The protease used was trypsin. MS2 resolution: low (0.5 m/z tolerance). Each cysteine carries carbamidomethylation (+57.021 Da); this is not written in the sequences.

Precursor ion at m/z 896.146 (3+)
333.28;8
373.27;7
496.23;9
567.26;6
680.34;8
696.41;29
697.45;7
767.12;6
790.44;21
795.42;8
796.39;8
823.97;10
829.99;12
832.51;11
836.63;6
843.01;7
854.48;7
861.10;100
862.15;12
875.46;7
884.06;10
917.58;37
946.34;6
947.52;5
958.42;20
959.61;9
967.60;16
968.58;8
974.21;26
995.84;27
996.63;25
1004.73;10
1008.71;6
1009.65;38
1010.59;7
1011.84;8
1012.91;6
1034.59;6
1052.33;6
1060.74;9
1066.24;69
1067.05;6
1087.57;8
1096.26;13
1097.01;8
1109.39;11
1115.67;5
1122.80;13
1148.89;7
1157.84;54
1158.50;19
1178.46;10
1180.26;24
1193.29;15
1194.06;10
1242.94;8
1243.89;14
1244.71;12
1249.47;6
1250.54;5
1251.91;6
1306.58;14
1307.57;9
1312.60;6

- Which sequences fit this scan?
  * AMVAPLLPLTFILGYQYDLAYGEK: secure, 99%

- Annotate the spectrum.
  * 333.28 = y3
* 496.23 = y4
* 567.26 = y5
* 680.34 = y6
* 795.42 = y7
* 958.42 = y8
* 1249.47 = y10
* 1306.58 = y11
* 767.12 = y13 2+
* 1109.39 = y19 2+
* 1157.84 = y20 2+
* 1193.29 = y21 2+
* 1242.94 = y22 2+
* 373.27 = b4
* 696.41 = b7
* 1060.74 = b19 2+
* 1096.26 = b20 2+
* 697.45 = b7 13C
* 959.61 = y8 13C
* 1250.54 = y10 13C
* 1307.57 = y11 13C

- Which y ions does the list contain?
  y3, y4, y5, y6, y7, y8, y10, y11, y13, y19, y20, y21 and y22.

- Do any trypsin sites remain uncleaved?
  Count: 0.